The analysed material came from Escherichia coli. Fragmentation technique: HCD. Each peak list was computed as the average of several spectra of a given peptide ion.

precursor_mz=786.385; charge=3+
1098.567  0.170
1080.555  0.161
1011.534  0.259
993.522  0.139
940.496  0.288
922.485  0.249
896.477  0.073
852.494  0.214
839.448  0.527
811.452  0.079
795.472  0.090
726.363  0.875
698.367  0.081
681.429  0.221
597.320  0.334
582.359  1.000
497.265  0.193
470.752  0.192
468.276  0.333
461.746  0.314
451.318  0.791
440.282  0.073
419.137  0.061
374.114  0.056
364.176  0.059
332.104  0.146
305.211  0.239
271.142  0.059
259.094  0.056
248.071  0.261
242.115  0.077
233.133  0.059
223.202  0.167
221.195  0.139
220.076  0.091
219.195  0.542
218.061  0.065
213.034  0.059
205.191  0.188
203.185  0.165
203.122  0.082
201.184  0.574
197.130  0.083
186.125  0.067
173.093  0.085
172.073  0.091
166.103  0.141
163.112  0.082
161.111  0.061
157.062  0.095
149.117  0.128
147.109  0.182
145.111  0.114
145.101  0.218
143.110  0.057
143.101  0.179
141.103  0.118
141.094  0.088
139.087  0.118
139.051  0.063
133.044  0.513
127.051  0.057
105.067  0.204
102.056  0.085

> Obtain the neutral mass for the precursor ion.
(m/z − 1.00728) × 3 = 2356.133 Da.

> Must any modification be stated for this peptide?
Yes. Reportable: an iTRAQ 8-plex tag on the N-terminus, carbamidomethylation on C8, carbamidomethylation on C10 and an iTRAQ 8-plex tag on K15.

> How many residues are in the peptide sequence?
The peptide is 15 residues long.

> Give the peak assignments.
{"451.318": "y1", "582.359": "y2", "681.429": "y3", "795.472": "y4", "852.494": "y5", "468.276": "b1", "597.320": "b2", "726.363": "b3", "839.448": "b4", "940.496": "b5", "1011.534": "b6", "1098.567": "b7", "922.485": "b5-H2O", "993.522": "b6-H2O", "1080.555": "b7-H2O", "440.282": "a1", "698.367": "a3", "811.452": "a4", "145.101": "int. TA-CO", "172.073": "int. GN", "173.093": "int. TA", "218.061": "int. C(cam)G", "220.076": "int. SC(cam)-CO", "248.071": "int. SC(cam)", "259.094": "int. EE", "271.142": "int. GNV", "332.104": "int. C(cam)GN", "419.137": "int. SC(cam)GN", "102.056": "Imm-E", "133.044": "Imm-C(cam)", "305.211": "intact tag"}

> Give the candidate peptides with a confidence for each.
- (itraq8)-YEEITASC(cam)SC(cam)GNVMK(itraq8), 99%

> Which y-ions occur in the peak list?
y1, y2, y3, y4 and y5.

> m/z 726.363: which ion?
The peak at m/z 726.363 comes from b3, that is, the first 3 residues (YEE), charge 1+.

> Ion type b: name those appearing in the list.
b1, b2, b3, b4, b5, b6 and b7.

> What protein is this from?
Large ribosomal subunit protein bL31 (rpmE, P0A7M9), residues 9 to 23.